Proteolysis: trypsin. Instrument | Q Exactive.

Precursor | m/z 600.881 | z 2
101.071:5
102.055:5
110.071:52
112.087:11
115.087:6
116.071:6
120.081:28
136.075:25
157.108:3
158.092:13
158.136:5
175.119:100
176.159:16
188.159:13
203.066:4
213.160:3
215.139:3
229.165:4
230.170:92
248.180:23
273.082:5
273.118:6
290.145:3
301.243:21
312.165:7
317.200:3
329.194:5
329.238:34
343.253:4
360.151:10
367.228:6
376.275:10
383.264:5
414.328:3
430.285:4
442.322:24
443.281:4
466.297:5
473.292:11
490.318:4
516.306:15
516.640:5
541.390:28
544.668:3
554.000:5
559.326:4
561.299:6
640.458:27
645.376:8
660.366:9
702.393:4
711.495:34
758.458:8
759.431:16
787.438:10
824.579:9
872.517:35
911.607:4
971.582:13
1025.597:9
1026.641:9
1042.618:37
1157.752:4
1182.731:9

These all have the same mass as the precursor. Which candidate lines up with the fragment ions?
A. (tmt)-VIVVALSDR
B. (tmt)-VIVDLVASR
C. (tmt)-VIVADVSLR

Answer A: (tmt)-VIVVALSDR. The number of matched b and y ions is 14 for A, 8 for B and 8 for C.

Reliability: 99%
Assigned peaks:
ion	m/z
immonium R-NH3	112.087
y1-H2O	157.108
y1-NH3	158.092
y1	175.119
internal SD	203.066
internal IV	213.160
intact tag	230.170
y2-NH3	273.118
y2	290.145
a1	301.243
b1	329.238
y3-NH3	360.151
internal IVVA	383.264
a2	414.328
b2	442.322
b3	541.390
y5	561.299
b4	640.458
y6	660.366
b5	711.495
y7	759.431
b6	824.579
y8	872.517
b7	911.607
b8	1026.641